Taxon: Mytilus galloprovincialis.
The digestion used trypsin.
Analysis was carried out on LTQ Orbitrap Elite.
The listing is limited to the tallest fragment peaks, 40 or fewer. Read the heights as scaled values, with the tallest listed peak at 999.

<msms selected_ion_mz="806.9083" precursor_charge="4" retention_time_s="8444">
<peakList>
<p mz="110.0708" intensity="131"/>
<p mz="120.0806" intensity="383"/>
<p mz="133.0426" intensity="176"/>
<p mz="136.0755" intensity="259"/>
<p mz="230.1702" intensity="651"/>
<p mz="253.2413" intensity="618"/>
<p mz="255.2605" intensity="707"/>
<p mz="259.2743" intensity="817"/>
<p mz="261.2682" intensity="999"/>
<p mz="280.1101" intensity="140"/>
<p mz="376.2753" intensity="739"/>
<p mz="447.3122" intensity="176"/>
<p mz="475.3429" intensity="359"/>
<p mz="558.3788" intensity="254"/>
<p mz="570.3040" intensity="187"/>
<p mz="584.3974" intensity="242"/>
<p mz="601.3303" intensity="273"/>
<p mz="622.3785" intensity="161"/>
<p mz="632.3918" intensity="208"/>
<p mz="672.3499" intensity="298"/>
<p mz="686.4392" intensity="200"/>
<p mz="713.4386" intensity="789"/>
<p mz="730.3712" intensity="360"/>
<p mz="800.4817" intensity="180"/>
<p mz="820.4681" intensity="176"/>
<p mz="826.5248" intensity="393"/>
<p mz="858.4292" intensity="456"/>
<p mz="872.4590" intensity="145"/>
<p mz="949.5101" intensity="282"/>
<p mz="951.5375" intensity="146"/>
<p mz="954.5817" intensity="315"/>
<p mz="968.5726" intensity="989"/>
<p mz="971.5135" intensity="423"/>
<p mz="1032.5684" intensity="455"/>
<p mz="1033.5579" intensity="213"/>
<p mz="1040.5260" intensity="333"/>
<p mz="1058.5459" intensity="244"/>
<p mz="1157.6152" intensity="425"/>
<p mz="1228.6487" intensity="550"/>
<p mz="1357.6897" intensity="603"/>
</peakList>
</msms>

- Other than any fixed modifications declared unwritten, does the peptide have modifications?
  Yes. The peptide carries the following: a TMT 6/10/11-plex tag on the N-terminus, carbamidomethylation on C15, oxidation on M22 and a TMT 6/10/11-plex tag on K24.

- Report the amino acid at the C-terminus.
  That is lysine (K).

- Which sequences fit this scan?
  [TMT6plex]-AYHEQLSVAEITNAC[Carbamidomethyl]FEPANQM[Oxidation]VK[TMT6plex], probability 99%

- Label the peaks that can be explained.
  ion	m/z
imm H	110.07
imm F	120.08
imm C(cam)	133.04
imm Y	136.08
tag ion	230.17
y1	376.28
y2	475.34
y3-CH4SO	558.38
b8-H2O²⁺	570.30
b3	601.33
y3	622.38
y4-CH4SO	686.44
b4	730.37
y5-CH4SO	800.48
b5	858.43
y7-CH4SO	968.57
b6	971.51
y7	1032.57
b7-H2O	1040.53
b7	1058.55
b8	1157.62
b9	1228.65
b10	1357.69

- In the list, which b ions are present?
  b3, b4, b5, b6, b7, b8, b9 and b10.